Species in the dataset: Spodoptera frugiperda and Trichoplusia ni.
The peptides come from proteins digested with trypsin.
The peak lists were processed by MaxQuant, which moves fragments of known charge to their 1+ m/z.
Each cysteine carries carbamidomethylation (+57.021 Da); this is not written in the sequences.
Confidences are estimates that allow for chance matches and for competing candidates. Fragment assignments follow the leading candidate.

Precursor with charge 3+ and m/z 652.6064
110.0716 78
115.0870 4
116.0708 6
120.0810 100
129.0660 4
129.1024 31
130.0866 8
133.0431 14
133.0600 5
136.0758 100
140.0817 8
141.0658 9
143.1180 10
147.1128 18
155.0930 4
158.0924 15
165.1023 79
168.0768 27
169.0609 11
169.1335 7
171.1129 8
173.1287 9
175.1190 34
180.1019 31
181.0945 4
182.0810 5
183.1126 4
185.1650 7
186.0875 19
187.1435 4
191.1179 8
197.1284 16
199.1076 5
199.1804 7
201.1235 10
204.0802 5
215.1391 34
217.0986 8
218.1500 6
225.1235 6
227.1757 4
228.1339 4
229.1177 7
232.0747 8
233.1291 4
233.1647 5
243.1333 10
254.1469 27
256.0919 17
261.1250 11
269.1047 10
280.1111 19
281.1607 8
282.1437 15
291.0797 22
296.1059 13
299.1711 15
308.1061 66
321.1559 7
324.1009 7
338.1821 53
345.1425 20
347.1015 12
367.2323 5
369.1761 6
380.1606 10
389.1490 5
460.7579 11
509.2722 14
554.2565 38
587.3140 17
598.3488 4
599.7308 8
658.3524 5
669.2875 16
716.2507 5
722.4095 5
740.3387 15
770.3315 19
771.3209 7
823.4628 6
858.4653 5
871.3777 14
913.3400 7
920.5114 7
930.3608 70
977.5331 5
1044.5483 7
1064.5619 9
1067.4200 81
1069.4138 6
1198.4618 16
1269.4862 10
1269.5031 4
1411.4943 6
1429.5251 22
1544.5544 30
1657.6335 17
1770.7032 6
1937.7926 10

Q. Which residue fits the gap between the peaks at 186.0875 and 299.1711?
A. Observed 113.0836, residue mass 113.0841, matched to leucine or isoleucine (L/I).

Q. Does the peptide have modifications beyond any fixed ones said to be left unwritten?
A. Negative.

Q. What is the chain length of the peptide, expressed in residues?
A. The peptide is 16 residues long.

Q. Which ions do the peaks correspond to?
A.
175.1190: y1
338.1821: y2
554.2565: y4
669.2875: y5
770.3315: y6
930.3608: y7
1067.4200: y8
1198.4618: y9
599.7308: y9^2+
1269.5031: y10
1429.5251: y11
1544.5544: y12
1657.6335: y13
186.0875: b2
299.1711: b3
321.1559: y2-17
913.3400: y7-17
168.0768: b2-18
169.0609: b2-17
281.1607: b3-18
282.1437: b3-17
509.2722: b5-18
740.3387: b7-18
871.3777: b8-18
158.0924: a2
143.1180: internal GI-28
171.1129: internal GI
199.1804: internal IL-28
201.1235: internal LD-28
204.0802: internal CA-28
227.1757: internal IL
229.1177: internal LD
232.0747: internal CA
269.1047: internal MH
347.1015: internal DCA
389.1490: internal LDC
110.0716: H immonium
133.0431: C(cam) immonium
136.0758: Y immonium

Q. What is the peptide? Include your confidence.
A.
- QGILDCAMHCTDSEYR | 0.99

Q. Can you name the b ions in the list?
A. b2 and b3.

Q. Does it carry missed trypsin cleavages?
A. Missed cleavages: none.

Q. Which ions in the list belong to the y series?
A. y1, y2, y4, y5, y6, y7, y8, y9, y10, y11, y12 and y13.

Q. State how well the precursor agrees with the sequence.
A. Since the calculated m/z is 652.6063, the error works out to +0.1 ppm.